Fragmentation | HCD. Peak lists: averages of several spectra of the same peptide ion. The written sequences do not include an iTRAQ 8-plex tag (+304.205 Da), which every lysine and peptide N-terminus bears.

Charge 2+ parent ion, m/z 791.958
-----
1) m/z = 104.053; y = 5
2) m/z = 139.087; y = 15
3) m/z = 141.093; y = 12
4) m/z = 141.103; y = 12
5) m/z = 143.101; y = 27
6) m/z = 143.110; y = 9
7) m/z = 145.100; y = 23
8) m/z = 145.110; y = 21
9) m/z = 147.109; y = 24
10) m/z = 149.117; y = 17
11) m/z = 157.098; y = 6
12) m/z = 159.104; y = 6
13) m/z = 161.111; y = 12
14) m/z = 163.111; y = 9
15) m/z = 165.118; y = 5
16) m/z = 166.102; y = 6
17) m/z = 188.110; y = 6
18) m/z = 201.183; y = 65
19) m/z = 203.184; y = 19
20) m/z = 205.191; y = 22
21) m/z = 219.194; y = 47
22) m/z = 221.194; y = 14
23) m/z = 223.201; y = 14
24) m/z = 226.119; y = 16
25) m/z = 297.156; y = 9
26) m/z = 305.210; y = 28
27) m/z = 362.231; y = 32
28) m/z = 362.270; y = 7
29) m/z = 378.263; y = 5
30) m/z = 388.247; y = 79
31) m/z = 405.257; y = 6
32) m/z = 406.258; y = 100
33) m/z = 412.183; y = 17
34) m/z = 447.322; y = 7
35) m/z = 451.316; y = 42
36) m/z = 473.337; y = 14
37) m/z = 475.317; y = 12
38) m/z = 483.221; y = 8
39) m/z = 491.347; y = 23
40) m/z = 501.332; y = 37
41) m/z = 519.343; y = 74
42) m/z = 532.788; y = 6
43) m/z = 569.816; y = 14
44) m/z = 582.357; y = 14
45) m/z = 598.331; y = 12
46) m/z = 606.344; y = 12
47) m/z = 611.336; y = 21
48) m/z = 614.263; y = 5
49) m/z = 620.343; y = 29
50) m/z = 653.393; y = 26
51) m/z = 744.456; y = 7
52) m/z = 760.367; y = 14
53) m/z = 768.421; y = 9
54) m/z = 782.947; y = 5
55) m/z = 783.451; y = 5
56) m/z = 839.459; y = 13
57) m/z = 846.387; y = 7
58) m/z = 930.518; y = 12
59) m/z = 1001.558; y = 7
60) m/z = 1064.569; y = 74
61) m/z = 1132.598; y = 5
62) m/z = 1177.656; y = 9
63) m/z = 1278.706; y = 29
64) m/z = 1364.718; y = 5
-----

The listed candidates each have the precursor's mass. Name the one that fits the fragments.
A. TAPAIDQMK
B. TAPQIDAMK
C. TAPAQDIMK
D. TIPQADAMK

Choice D, TIPQADAMK.

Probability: 99%
Ion assignments: {"406.258": "b1", "519.343": "b2", "1064.569": "y7", "451.316": "y1", "501.332": "b2-H2O", "305.210": "intact tag", "653.393": "y3", "491.347": "a2", "412.183": "internal-PQAD", "582.357": "y2", "839.459": "y5", "930.518": "b6", "1177.656": "y8", "297.156": "internal-PQA", "768.421": "y4", "483.221": "internal-PQADA", "744.456": "b4", "1001.558": "b7", "532.788": "y7²⁺", "614.263": "internal-PQADAM", "783.451": "precursor-NH3²⁺", "378.263": "a1", "1132.598": "b8", "782.947": "precursor-H2O²⁺", "104.053": "immonium M"}